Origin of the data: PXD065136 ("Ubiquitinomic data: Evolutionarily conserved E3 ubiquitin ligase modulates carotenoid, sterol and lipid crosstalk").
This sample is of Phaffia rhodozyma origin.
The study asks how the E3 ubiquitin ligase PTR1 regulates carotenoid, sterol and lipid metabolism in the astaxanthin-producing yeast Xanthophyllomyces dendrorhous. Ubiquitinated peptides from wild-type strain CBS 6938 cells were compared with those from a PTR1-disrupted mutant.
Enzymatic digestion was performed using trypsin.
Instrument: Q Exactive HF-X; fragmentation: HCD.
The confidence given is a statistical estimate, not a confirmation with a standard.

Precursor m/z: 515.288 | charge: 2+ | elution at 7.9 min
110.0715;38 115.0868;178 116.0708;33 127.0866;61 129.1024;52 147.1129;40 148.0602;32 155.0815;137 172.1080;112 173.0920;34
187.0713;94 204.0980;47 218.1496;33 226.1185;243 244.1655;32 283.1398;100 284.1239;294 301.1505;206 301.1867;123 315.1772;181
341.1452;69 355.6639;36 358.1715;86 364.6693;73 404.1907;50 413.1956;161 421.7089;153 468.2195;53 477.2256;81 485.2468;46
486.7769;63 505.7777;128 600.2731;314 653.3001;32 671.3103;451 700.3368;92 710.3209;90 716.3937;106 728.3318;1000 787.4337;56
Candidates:
#1 K(gg)AAEQGLAK - 90%
Calculated mass: 1028.5615 Da | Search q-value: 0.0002 | Protein match: Extracellular protein SEL-1 and related proteins (A0A0F7SH73) | Protein positions: 358-366 | Residues the ladder does not order: A3-L7
Peak labels: y7 716.39 | y8 787.43 | y1-H2O 129.10 | y1 147.11 | y2 218.15